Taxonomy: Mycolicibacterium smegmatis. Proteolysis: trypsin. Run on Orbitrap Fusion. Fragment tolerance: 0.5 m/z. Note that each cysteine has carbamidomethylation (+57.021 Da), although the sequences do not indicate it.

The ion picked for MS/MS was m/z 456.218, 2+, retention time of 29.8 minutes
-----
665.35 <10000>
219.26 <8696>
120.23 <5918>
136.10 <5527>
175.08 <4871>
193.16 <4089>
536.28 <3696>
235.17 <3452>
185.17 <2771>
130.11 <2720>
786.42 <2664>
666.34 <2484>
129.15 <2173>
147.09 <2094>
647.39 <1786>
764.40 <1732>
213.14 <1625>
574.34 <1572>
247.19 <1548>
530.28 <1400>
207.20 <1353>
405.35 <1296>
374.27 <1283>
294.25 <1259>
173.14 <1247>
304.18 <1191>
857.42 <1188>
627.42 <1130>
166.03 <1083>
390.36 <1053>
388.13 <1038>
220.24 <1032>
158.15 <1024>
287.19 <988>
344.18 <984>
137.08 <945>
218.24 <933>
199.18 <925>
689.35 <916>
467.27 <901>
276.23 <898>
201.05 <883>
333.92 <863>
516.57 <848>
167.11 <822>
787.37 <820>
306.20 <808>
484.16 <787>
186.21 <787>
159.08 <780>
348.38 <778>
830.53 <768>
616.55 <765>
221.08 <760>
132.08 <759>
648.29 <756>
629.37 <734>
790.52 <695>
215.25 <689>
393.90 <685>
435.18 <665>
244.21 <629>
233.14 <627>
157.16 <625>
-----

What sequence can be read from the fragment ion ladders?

A precursor at m/z 456.218 with charge 2+ means a neutral mass of 910.421 Da.

y series, reading in from the C-terminus, initial value water plus a proton (19.018):
y1 175.08: +156.06 = R
y2 304.18: +129.10 = E
y3 405.35: +101.17 = T
y4 536.28: +130.93 = M
y5 665.35: +129.07 = E
y6 764.40: +99.05 = V
What is left from the last y ion to MH+: 147.03 = F

The match is the peptide FVEMTER. Its calculated mass is 910.422 Da.

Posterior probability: 99%
Fragment assignments:
- 175.08: y1
- 304.18: y2
- 405.35: y3
- 536.28: y4
- 665.35: y5
- 764.40: y6
- 247.19: b2
- 157.16: y1-H2O
- 158.15: y1-NH3
- 287.19: y2-NH3
- 219.26: a2
- 666.34: y5 13C